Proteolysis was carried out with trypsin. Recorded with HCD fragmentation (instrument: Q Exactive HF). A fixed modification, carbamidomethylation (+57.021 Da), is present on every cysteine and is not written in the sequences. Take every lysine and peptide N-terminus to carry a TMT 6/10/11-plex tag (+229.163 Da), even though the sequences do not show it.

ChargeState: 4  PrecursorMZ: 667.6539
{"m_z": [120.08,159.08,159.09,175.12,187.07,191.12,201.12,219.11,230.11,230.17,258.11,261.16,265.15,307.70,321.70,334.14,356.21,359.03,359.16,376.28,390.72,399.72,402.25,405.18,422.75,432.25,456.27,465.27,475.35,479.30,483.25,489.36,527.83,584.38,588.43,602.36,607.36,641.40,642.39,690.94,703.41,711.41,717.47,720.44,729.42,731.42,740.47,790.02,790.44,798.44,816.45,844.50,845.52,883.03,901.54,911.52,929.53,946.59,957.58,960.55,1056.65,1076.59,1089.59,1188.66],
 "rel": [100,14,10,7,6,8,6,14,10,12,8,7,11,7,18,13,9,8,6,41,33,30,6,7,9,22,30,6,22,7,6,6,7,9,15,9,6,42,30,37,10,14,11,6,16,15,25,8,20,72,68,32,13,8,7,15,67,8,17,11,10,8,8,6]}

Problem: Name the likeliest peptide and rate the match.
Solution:
#1 QKPELLNVVVEGLSTSIVQR (99%)

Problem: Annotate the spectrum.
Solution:
y1	175.12
y3	402.25
y5	602.36
y6	703.41
y7	790.44
y9	960.55
y10	1089.59
y11	1188.66
b5(2+)	527.83
b6(2+)	584.38
b7(2+)	641.40
b8(2+)	690.94
b9(2+)	740.47
b12(2+)	883.03
b11-H2O(2+)	845.52
cleaved tag	230.17